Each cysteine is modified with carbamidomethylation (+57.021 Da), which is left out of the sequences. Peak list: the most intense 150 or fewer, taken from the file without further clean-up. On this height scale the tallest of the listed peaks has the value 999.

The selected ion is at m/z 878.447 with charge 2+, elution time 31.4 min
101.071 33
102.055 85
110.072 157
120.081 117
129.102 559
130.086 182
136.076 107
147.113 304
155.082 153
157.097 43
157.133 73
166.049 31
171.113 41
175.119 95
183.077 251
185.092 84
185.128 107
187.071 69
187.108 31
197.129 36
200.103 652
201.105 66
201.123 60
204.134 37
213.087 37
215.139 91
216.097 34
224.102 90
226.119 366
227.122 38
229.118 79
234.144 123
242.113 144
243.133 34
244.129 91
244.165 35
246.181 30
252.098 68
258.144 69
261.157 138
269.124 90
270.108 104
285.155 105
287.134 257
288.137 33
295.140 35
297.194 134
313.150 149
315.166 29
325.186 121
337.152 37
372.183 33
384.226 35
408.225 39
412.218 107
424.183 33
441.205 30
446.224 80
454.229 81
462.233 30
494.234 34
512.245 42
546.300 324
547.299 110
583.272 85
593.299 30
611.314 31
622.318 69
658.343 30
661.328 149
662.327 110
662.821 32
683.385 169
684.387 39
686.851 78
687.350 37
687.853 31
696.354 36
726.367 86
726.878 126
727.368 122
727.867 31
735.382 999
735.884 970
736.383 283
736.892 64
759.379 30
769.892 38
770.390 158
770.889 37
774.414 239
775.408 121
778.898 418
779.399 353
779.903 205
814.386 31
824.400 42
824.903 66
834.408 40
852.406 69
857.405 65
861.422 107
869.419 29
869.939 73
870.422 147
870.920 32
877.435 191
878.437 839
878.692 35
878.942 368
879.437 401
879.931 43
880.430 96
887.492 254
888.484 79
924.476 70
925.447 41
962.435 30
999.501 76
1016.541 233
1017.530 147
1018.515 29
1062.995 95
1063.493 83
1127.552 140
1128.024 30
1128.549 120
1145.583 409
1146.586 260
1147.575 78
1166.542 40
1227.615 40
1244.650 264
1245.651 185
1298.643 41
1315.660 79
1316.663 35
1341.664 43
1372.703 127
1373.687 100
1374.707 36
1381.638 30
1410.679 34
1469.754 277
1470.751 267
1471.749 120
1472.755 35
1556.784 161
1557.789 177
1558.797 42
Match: AQSPGAVEEILDRENK 0.99
PTMs: none
Calculated monoisotopic mass: 1754.8799 Da
Intensity explained: 68%
Bonds covered: 13 of 15
Source protein: BET1-like protein (BET1L, Q9NYM9)
Protein positions: 7-22
Species: Homo sapiens
Precursor neutral mass: 1754.879 Da
Peak identities: 101.071 is immonium Q, 102.055 is immonium E, 129.102 is y1-H2O, 130.086 is y1-NH3, 147.113 is y1, 155.082 is int(PG), 157.097 is int(SP-CO), 171.113 is int(AV), 183.077 is b2-NH3, 185.092 is int(SP), 200.103 is b2, 201.105 is b2 iso1, 201.123 is int(VE-CO), 215.139 is int(EI-CO), 216.097 is int(QS), 224.102 is int(SPG-H2O), 226.119 is int(PGA), 227.122 is int(PGA) iso1, 229.118 is int(VE), 242.113 is int(SPG), 243.133 is int(EI), 244.129 is y2-NH3, 261.157 is y2, 269.124 is b3-H2O, 270.108 is b3-NH3, 287.134 is b3, 288.137 is b3 iso1, 295.140 is int(QSP-H2O), 313.150 is int(QSP), 325.186 is int(PGAV), 372.183 is y3-H2O, 424.183 is b5-NH3, 441.205 is b5, 454.229 is int(PGAVE), 494.234 is b6-H2O, 512.245 is b6, 546.300 is y4, 547.299 is y4 iso1, 583.272 is int(PGAVEE), 593.299 is b7-H2O, 611.314 is b7, 658.343 is y11++, 661.328 is y5, 662.327 is y5 iso1, 686.851 is y12++, 687.350 is y12++ iso1, 687.853 is y12++ iso2, 726.367 is y13-H2O++, 726.878 is y13-NH3++, 735.382 is y13++, 735.884 is y13++ iso1, 736.383 is y13++ iso2, 736.892 is y13++ iso3, 769.892 is y14-H2O++, 770.390 is y14-NH3++, 770.889 is y14-NH3++ iso1, 774.414 is y6, 778.898 is y14++, 779.399 is y14++ iso1, 779.903 is y14++ iso2, 834.408 is y15-NH3++, 869.939 is parent-NH3++, 887.492 is y7, 999.501 is y8-NH3, 1016.541 is y8, 1127.552 is y9-H2O, 1128.549 is y9-H2O iso1, 1145.583 is y9, 1146.586 is y9 iso1, 1227.615 is y10-NH3, 1244.650 is y10, 1245.651 is y10 iso1, 1298.643 is y11-NH3, 1372.703 is y12, 1469.754 is y13, 1470.751 is y13 iso1, 1471.749 is y13 iso2, 1472.755 is y13 iso3, 1556.784 is y14, 1557.789 is y14 iso1, 1558.797 is y14 iso2

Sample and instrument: The sample comes from Homo sapiens. Recorded for this sample: run type: fraction series; strain: HCCLM3; material: cells; health: hepatocellular carcinoma; method: Q Exactive, data-dependent LC-MS/MS. Fragmentation by HCD.